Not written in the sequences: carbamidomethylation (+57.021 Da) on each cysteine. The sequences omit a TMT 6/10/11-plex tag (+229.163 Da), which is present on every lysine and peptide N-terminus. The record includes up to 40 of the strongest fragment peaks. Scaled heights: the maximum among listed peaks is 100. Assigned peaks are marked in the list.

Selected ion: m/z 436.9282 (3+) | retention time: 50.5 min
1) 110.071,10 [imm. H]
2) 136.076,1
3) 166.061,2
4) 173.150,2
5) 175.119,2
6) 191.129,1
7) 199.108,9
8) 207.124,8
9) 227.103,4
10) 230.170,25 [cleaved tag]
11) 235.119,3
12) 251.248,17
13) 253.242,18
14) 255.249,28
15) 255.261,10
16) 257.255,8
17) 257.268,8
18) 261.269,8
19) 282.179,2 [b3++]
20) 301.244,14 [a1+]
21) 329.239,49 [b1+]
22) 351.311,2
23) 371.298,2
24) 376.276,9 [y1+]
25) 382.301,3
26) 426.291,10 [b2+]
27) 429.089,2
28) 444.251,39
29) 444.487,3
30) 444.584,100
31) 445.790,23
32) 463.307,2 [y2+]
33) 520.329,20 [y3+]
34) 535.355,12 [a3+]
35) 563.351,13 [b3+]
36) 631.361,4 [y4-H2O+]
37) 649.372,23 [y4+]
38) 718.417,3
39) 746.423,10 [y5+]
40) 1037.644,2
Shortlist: {"VPHPEGSK": "99%"}
PTMs: only the fixed ones | Precursor error: +1.9 ppm | Backbone bonds with an ion: 7 of 7 | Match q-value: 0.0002 | Protein: Fetuin B (A0A3Q2EC03) | Measured neutral mass: 1307.763 Da

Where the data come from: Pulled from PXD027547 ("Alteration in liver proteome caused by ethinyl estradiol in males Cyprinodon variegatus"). The specimen is from Cyprinodon variegatus. Experimental condition: run type: fraction series; material: liver; sex: male; TMT mix: 5 ethinyl estradiol 100 ng/L pools and 5 solvent control (DMSO) pools; time: 7 days exposure. Protease used: trypsin. Data were collected on LTQ Orbitrap Elite.